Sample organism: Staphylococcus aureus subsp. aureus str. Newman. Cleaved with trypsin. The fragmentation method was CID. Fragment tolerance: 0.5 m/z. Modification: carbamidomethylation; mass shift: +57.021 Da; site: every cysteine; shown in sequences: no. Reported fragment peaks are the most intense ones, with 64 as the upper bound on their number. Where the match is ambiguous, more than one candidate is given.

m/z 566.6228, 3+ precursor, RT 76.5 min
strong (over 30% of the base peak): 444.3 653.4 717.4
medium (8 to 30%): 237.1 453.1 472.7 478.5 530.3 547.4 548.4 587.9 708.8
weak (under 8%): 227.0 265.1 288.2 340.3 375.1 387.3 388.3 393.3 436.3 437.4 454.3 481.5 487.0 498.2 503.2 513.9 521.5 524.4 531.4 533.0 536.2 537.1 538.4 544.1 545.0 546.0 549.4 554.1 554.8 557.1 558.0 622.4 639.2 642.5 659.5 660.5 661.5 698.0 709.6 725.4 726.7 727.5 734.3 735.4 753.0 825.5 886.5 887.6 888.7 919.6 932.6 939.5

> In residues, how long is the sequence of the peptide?
Peptide length = 14 residues.

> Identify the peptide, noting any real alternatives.
TYQMDPANR(+10)LEALR(+10) (99%)

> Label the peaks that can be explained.
717.4 y12^2; 653.4 y11^2; 530.3 y9^2; 472.7 y8-H2O^2 or y12-H2O^3; 587.9 y10^2; 708.8 y12-H2O^2 or y12-NH3^2; 237.1 a2; 265.1 b2; 393.3 b3; 639.2 b5

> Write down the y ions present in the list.
y9, y10, y11 and y12.

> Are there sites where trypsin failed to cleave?
Zero.

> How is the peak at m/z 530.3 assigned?
The peak at m/z 530.3 is y9^2: the last 9 residues (PANRLEALR), charge 2+.

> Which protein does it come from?
Delta-aminolevulinic acid dehydratase (hemB, P0C1R9), residues 219 to 232 (shared; other genes: 4).